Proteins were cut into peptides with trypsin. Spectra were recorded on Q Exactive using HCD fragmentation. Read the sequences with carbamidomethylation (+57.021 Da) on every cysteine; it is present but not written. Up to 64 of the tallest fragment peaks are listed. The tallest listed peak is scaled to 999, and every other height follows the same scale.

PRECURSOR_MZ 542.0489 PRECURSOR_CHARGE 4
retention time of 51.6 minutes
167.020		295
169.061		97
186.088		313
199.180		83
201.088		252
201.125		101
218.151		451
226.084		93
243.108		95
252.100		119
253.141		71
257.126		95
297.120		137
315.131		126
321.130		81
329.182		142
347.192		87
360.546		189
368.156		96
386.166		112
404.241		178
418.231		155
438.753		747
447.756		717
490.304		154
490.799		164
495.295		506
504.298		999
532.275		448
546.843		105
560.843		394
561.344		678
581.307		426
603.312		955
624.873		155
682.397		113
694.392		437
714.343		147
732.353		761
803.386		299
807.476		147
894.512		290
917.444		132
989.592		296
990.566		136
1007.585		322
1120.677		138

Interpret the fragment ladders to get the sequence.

Precursor record: m/z 542.0489 | charge 4+ | neutral mass 2164.166 Da.

The y ladder begins at 19.018 (water plus a proton) and is read from the C-terminus:
y2 218.151: +199.133 = maybe A + K; order not shown
y3 347.192: +129.041 = E
y4 418.231: +71.039 = A
y5 532.275: +114.044 = N
y6 603.312: +71.037 = A
y7 732.353: +129.041 = E
y8 803.386: +71.033 = A
y9 917.444: +114.058 = N
End of the y ladder to MH+: 1247.73 = unidentified residues

Here is the b series, read from the N-terminus and starting from a proton (1.007):
b? 581.307: +580.300 = unidentified residues
b? 694.392: +113.085 = L/I
b? 807.476: +113.084 = L/I
b? 894.512: +87.036 = S
b? 1007.585: +113.073 = L/I
b? 1120.677: +113.092 = L/I

b 1120.677 plus y 917.444 differs from the neutral mass plus two protons by 128.06 = Q

What the steps support is {580.300}LLSLLQNAEANAE{199.133}; they leave the rest open. Leu and Ile weigh the same, so both are written L.

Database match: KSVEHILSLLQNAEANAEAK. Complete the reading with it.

580.300 Da is KSVEH, whose residues add up to 580.297.
199.133 Da is AK, whose residues add up to 199.132.
Peptide mass: 2164.149 Da (calculated).

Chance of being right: 99%
Annotated peaks: y(2) = 218.15 | y(3) = 347.19 | y(4) = 418.23 | y(5) = 532.28 | y(6) = 603.31 | y(7) = 732.35 | y(8) = 803.39 | y(9) = 917.44 | b(5) = 581.31 | b(6) = 694.39 | b(7) = 807.48 | b(7)++ = 404.24 | b(8) = 894.51 | b(8)++ = 447.76 | b(9) = 1007.59 | b(9)++ = 504.30 | b(10) = 1120.68 | b(10)++ = 560.84 | b(11)++ = 624.87 | y(2)-NH3 = 201.13 | y(3)-H2O = 329.18 | y(7)-H2O = 714.34 | b(8)-H2O++ = 438.75 | b(9)-H2O = 989.59 | b(9)-NH3 = 990.57 | b(9)-H2O++ = 495.30 | internal NA = 186.09 | internal AE = 201.09 | internal QN = 243.11 | internal ANA = 257.13 | internal NAE-H2O = 297.12 | internal NAE = 315.13 | internal NAEA = 386.17